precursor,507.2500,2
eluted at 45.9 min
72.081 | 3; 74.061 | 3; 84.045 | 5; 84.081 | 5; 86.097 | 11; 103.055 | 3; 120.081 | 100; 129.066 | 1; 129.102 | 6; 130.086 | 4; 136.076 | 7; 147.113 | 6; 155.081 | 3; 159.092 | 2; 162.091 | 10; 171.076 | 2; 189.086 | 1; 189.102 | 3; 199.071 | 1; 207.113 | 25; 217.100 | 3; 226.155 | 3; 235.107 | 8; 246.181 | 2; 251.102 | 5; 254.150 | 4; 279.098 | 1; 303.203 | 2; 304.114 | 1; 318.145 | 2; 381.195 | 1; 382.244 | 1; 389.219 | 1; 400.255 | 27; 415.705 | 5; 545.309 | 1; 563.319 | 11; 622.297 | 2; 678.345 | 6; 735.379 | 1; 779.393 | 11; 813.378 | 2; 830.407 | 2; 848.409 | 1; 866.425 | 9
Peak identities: 72.08 is imm(V) | 74.06 is imm(T) | 84.08 is imm(K-NH3) | 120.08 is imm(F) | 129.10 is y1-H2O | 130.09 is y1-NH3 | 136.08 is imm(Y) | 147.11 is y1 | 155.08 is internal PG | 171.08 is internal ST-H2O | 189.09 is internal ST | 207.11 is a2 | 217.10 is b2-H2O | 235.11 is b2 | 246.18 is y2 | 251.10 is internal DY-CO | 254.15 is internal PGV | 279.10 is internal DY | 303.20 is y3 | 304.11 is internal STD | 318.15 is b3-H2O | 381.20 is y7-H2O++ | 382.24 is y4-H2O | 400.26 is y4 | 563.32 is y5 | 678.35 is y6 | 779.39 is y7 | 848.41 is y8-H2O | 866.43 is y8
Peptide: FSTDYPGVK (confident, 99%)
Formula: C47H68N10O15 | Calculated mass: 1012.4866 Da | Protein: Putative glycosyl hydrolase, family 13 (PBR_0338, D8DXY9) | Position in protein: 53-61 | Observed mass: 1012.485 Da

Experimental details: Sampled organism(s): Segatella baroniae B14. Recorded for this sample: strain: B14; material: cells; medium: M2-B. Enzyme: trypsin. For these measurements the instrument was Q Exactive HF and fragmentation was done by HCD.